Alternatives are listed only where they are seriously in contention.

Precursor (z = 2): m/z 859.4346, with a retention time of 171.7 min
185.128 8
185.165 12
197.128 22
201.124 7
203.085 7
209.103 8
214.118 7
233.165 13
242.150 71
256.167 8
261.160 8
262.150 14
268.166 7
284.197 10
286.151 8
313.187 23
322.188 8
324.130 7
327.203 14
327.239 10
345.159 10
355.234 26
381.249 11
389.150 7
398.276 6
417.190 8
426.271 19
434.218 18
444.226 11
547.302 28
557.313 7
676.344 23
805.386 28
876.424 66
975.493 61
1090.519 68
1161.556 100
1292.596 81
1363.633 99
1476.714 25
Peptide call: AAVIAMADVAEEIMQR
Certainty: very strong
Modifications: none; Calculated mass: 1716.8539 Da; Explained intensity: 80%; Backbone bonds with an ion: 11 of 15; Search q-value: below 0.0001; Protein: Beta-ketoacyl-[acyl-carrier-protein] synthase III (fabH, Q8KAP2)
Assignments:
434.218 y3 +MQR
547.302 y4 +I
676.344 y5 +E
805.386 y6 +E
876.424 y7 +A
975.493 y8 +V
1090.519 y9 +D
1161.556 y10 +A
1292.596 y11 +M
1363.633 y12 +A
1476.714 y13 +I
242.150 b3 +AAV
355.234 b4 +I
426.271 b5 +A
557.313 b6 +M
286.151 y2-NH3
417.190 y3-NH3
327.239 a4
398.276 a5
185.128 internal IA
203.085 internal AM
284.197 internal AVI
389.150 internal AMAD

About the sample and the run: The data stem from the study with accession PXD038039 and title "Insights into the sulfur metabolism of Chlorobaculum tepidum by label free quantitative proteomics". Taxonomy: Chlorobaculum tepidum TLS. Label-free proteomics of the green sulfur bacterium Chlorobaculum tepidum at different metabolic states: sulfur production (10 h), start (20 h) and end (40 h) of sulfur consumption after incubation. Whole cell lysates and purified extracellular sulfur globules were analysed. Recorded for this sample: material: whole cell lysate; time: 40 hours post incubation. Digestion enzyme: trypsin. Ion dissociation was performed by HCD.